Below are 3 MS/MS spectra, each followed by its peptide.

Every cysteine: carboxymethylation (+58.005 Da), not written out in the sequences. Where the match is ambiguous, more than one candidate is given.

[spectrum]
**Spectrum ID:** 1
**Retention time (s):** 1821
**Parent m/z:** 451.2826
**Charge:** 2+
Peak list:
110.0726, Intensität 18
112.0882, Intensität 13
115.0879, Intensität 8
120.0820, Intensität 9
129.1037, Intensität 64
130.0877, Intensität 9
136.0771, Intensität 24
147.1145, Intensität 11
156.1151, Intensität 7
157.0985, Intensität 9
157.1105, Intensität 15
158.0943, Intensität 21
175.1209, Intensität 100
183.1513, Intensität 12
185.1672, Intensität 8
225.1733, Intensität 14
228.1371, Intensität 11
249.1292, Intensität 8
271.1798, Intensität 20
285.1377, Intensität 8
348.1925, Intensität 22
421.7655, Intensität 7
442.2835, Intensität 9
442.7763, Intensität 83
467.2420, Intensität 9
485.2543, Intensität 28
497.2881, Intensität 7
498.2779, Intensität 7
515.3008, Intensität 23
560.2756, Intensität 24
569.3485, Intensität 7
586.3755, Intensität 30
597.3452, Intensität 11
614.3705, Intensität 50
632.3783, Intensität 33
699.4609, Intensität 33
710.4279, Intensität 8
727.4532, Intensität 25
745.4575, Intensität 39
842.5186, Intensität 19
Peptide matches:
1. RLASSVLR - confident
Fragment annotation: 112.0882 -> R-NH3 immonium, 157.1105 -> y1-H2O, 158.0943 -> y1-NH3, 175.1209 -> y1, 271.1798 -> y2-NH3, 442.2835 -> parent-H2O^2+, 442.7763 -> parent-NH3^2+, 497.2881 -> b5-H2O, 498.2779 -> b5-NH3, 515.3008 -> b5, 586.3755 -> a6, 597.3452 -> b6-NH3, 614.3705 -> b6, 632.3783 -> y6, 699.4609 -> a7, 710.4279 -> b7-NH3, 727.4532 -> b7, 745.4575 -> y7

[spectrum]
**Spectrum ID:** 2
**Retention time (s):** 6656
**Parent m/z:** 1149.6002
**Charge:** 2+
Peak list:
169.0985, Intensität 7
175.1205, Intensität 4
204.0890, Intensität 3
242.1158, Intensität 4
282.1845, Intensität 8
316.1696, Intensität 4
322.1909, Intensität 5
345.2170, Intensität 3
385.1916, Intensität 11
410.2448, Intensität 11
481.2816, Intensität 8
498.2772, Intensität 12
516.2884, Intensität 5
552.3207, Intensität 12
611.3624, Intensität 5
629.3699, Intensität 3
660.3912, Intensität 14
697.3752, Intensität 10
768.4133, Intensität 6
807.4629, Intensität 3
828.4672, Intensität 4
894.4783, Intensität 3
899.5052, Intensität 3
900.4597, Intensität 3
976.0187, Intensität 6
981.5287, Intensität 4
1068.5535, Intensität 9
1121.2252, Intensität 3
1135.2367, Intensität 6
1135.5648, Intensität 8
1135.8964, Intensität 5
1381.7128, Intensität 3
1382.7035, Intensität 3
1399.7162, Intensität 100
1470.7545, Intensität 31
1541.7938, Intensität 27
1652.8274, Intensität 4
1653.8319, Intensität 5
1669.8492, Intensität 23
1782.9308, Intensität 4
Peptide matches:
1. ISFPAIQAAPSFSSSFPQIFR - confident
Fragment annotation: 169.0985 -> internal PA, 175.1205 -> y1, 282.1845 -> internal PAI, 316.1696 -> internal FPA, 322.1909 -> y2, 410.2448 -> internal PAIQ, 481.2816 -> internal PAIQA, 498.2772 -> b5-H2O, 516.2884 -> b5, 552.3207 -> internal PAIQAA, 611.3624 -> b6-H2O, 629.3699 -> b6, 660.3912 -> y5, 807.4629 -> y6, 828.4672 -> b8, 899.5052 -> b9, 976.0187 -> y18^2+, 981.5287 -> y8, 1068.5535 -> y9, 1381.7128 -> y12-H2O, 1382.7035 -> y12-NH3, 1399.7162 -> y12, 1470.7545 -> y13, 1541.7938 -> y14, 1652.8274 -> y15-NH3, 1653.8319 -> y15-NH3 isotope, 1669.8492 -> y15, 1782.9308 -> y16

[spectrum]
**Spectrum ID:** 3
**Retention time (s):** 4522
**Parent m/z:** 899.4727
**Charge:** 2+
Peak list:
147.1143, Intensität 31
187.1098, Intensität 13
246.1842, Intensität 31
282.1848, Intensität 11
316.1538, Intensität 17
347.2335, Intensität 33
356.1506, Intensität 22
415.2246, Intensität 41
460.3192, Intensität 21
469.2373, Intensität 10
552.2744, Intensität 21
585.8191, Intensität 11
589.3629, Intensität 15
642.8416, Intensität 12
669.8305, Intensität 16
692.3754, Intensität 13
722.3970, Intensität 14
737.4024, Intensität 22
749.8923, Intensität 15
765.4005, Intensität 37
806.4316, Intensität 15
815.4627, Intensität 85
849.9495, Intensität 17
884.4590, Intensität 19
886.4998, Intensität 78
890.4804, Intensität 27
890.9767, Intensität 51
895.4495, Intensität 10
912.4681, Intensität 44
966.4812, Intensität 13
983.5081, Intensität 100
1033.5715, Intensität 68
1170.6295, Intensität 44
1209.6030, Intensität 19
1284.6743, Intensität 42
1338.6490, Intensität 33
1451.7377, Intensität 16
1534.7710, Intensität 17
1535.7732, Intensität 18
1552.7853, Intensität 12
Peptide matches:
1. VSLDVNHFAPEELTVK - confident
Fragment annotation: 147.1143 -> y1, 187.1098 -> b2, 246.1842 -> y2, 282.1848 -> b3-H2O, 316.1538 -> internal SLD, 347.2335 -> y3, 356.1506 -> internal PEE, 415.2246 -> b4, 460.3192 -> y4, 469.2373 -> internal PEEL, 585.8191 -> y10^2+, 589.3629 -> y5, 642.8416 -> y11^2+, 669.8305 -> b12^2+, 692.3754 -> y12^2+, 737.4024 -> a7, 749.8923 -> y13^2+, 765.4005 -> b7, 806.4316 -> y14^2+, 815.4627 -> y7, 849.9495 -> y15^2+, 886.4998 -> y8, 890.4804 -> parent-H2O^2+, 890.9767 -> parent-NH3^2+, 895.4495 -> b8-NH3, 912.4681 -> b8, 966.4812 -> b9-NH3, 983.5081 -> b9, 1033.5715 -> y9, 1170.6295 -> y10, 1209.6030 -> b11, 1284.6743 -> y11, 1338.6490 -> b12, 1451.7377 -> b13, 1534.7710 -> b14-H2O, 1535.7732 -> b14-H2O isotope, 1552.7853 -> b14

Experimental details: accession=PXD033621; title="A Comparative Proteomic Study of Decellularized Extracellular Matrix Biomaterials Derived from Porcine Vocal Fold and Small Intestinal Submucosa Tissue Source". Sample origin: Sus scrofa. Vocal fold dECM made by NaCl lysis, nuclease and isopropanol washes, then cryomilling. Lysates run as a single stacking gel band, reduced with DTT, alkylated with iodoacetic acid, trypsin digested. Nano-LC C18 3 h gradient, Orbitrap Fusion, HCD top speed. Recorded for this sample: material: small intestinal submucosa; treatment: decellularized (commercial). Enzyme used for proteolysis: trypsin. Data acquired on Orbitrap Fusion.